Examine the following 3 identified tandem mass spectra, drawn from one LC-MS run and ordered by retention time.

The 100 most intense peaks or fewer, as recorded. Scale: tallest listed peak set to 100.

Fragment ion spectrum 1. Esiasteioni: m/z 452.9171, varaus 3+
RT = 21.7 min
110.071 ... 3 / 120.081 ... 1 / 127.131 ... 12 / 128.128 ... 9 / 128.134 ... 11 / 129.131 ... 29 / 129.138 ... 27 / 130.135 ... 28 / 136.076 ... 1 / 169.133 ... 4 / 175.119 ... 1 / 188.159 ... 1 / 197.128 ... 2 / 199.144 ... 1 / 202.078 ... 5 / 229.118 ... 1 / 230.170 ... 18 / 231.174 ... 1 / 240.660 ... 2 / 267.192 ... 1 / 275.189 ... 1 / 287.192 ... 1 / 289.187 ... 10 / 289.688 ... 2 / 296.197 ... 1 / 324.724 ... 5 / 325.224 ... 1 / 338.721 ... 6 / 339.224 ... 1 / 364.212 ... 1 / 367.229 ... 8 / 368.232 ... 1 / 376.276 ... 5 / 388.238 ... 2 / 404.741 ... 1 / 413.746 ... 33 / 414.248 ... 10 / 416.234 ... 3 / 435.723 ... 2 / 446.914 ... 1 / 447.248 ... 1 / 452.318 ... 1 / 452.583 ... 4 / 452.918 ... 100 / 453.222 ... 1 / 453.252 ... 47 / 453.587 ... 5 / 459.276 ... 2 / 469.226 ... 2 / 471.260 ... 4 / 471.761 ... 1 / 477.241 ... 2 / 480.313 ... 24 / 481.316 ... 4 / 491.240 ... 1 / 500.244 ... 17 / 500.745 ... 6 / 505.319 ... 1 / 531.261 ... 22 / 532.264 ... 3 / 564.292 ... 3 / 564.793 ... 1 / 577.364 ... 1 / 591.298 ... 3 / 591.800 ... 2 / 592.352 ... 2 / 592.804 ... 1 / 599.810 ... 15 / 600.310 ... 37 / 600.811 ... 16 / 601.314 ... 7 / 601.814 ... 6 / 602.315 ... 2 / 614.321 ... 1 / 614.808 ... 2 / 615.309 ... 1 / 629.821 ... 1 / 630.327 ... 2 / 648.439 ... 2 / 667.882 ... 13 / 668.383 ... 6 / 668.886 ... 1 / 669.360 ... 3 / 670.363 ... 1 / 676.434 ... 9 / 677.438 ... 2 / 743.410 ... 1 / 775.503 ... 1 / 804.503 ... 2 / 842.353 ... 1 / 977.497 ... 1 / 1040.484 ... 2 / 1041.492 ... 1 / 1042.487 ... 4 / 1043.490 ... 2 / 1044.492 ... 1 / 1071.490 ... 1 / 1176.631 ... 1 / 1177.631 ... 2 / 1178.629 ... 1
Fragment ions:
| m/z | ion |
|---|---|
| 376.276 | y1+ |
| 364.212 | y4++ |
| 413.746 | y5++ |
| 471.260 | y6++ |
| 287.192 | b1+ |
| 416.234 | b2+ |
| 531.261 | b3+ |
| 630.327 | b4+ |
| 743.410 | b5+ |
| 404.741 | y5-H2O++ |
| 388.238 | a2+ |
| 446.914 | parent-H2O+++ |
| 452.918 | parent+++ |
| 230.170 | intact tag |
| 127.131 | reporter ion |
| 128.128 | reporter ion |
| 128.134 | reporter ion |
| 129.131 | reporter ion |
| 129.138 | reporter ion |
| 130.135 | reporter ion |
| 231.174 | intact tag M+1 |
| 414.248 | y5++ M+1 |
| 447.248 | parent-H2O+++ M+1 |
| 453.252 | parent+++ M+1 |
| 453.587 | parent+++ M+2 |
| 471.761 | y6++ M+1 |
| 532.264 | b3+ M+1 |
Possible identities: {"[TMT6plex]-GEDVISEK[TMT6plex], carrying a sodium ion in place of a proton (+21.982 Da) at an undetermined site": 0.90}

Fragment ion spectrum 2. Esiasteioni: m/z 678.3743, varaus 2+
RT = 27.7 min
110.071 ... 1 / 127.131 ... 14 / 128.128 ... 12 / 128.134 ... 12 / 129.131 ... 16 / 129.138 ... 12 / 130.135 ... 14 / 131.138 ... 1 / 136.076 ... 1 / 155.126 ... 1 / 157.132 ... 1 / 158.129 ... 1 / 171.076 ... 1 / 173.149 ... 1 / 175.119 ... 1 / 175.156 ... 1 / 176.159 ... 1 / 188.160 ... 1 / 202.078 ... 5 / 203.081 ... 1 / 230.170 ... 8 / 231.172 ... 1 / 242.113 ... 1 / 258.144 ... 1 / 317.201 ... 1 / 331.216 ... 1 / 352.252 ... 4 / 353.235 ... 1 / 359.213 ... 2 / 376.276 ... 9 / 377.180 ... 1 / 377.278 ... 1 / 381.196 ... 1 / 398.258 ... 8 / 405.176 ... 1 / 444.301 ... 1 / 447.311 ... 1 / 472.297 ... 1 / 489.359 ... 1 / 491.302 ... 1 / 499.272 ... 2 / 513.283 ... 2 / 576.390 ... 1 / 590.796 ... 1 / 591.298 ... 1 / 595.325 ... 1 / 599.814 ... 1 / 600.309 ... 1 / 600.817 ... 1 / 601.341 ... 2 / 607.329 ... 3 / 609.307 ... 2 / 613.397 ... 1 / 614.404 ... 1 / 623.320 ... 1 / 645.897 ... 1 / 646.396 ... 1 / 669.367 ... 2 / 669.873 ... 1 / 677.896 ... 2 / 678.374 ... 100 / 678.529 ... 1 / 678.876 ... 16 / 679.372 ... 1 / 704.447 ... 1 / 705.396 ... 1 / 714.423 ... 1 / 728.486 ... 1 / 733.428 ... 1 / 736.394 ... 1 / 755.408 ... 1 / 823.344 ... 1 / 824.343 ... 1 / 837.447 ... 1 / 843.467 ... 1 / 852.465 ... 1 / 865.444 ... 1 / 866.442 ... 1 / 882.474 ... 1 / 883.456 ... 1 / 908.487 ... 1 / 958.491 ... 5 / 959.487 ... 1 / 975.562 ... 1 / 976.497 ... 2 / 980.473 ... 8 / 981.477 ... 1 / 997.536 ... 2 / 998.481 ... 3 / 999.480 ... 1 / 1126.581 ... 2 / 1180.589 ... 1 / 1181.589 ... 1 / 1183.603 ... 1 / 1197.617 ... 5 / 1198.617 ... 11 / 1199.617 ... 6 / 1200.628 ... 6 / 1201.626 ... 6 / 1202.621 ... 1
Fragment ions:
| m/z | ion |
|---|---|
| 376.276 | y1+ |
| 491.302 | y2+ |
| 733.428 | y4+ |
| 997.536 | y6+ |
| 499.272 | y6++ |
| 359.213 | b1+ |
| 472.297 | b2+ |
| 623.320 | b3+ |
| 865.444 | b5+ |
| 980.473 | b6+ |
| 331.216 | a1+ |
| 444.301 | a2+ |
| 595.325 | a3+ |
| 837.447 | a5+ |
| 669.367 | parent-H2O++ |
| 678.374 | parent++ |
| 230.170 | intact tag |
| 127.131 | reporter ion |
| 128.128 | reporter ion |
| 128.134 | reporter ion |
| 129.131 | reporter ion |
| 129.138 | reporter ion |
| 130.135 | reporter ion |
| 131.138 | reporter ion |
| 231.172 | intact tag M+1 |
| 377.278 | y1+ M+1 |
| 669.873 | parent-H2O++ M+1 |
| 678.876 | parent++ M+1 |
| 679.372 | parent++ M+2 |
| 866.442 | b5+ M+1 |
| 981.477 | b6+ M+1 |
Possible identities: {"[TMT6plex]-EIELEDK[TMT6plex] with a sodium ion in place of a proton (+21.982 Da); the site is not settled": 0.90}

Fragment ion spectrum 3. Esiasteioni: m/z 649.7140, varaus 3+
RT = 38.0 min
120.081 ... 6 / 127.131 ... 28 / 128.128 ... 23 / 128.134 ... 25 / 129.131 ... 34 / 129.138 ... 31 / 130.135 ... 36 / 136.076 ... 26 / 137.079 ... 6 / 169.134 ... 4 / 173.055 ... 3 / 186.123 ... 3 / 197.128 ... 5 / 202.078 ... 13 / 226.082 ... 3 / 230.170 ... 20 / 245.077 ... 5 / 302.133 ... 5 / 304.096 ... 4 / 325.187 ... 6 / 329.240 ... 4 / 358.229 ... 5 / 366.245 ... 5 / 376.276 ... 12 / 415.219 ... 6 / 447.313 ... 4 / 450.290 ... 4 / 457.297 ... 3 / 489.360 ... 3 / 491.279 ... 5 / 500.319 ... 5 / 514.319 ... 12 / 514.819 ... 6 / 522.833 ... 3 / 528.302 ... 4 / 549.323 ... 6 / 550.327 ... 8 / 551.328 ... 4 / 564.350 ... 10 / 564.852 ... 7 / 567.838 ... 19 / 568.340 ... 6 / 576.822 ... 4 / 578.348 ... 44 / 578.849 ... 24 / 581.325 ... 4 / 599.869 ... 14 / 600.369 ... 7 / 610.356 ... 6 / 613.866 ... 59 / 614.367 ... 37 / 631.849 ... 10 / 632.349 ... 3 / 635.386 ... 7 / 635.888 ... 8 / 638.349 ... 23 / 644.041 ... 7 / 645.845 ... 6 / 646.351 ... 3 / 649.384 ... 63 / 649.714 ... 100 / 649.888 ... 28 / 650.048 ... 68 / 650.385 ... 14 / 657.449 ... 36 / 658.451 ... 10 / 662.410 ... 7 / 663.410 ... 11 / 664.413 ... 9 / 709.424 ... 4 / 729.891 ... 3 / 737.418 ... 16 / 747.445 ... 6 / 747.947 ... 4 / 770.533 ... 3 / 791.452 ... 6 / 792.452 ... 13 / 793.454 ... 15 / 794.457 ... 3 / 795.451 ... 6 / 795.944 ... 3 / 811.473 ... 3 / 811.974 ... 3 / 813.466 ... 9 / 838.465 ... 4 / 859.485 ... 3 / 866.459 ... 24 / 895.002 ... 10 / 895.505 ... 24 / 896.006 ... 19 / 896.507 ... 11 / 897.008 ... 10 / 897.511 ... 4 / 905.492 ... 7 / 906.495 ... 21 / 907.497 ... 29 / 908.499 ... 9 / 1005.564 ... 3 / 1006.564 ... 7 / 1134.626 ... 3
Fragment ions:
| m/z | ion |
|---|---|
| 376.276 | y1+ |
| 489.360 | y2+ |
| 657.449 | y4+ |
| 567.838 | y8++ |
| 795.451 | y12++ |
| 358.229 | b1+ |
| 457.297 | b2+ |
| 813.466 | b5+ |
| 791.452 | y5-NH3+ |
| 905.492 | y6-NH3+ |
| 644.041 | parent-NH3+++ |
| 649.714 | parent+++ |
| 230.170 | intact tag |
| 127.131 | reporter ion |
| 128.128 | reporter ion |
| 128.134 | reporter ion |
| 129.131 | reporter ion |
| 129.138 | reporter ion |
| 130.135 | reporter ion |
| 568.340 | y8++ M+1 |
| 650.048 | parent+++ M+1 |
| 650.385 | parent+++ M+2 |
| 658.451 | y4+ M+1 |
Possible identities: {"[TMT6plex]-QVIQDLVNEPALK[TMT6plex] with a sodium ion in place of a proton (+21.982 Da) (unlocalised)": 0.90}

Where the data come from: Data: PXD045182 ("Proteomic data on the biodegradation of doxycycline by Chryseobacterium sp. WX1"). Taxon: Chryseobacterium sp. P567. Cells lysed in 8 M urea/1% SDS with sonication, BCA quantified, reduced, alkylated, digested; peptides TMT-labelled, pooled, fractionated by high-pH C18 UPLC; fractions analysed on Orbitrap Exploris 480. The sample: strain: WX1; material: cells; time: 24 h; medium: doxycycline degradation medium. Proteins were subjected to digestion with trypsin. The instrument in this experiment was Orbitrap Exploris 480; ions were fragmented by HCD.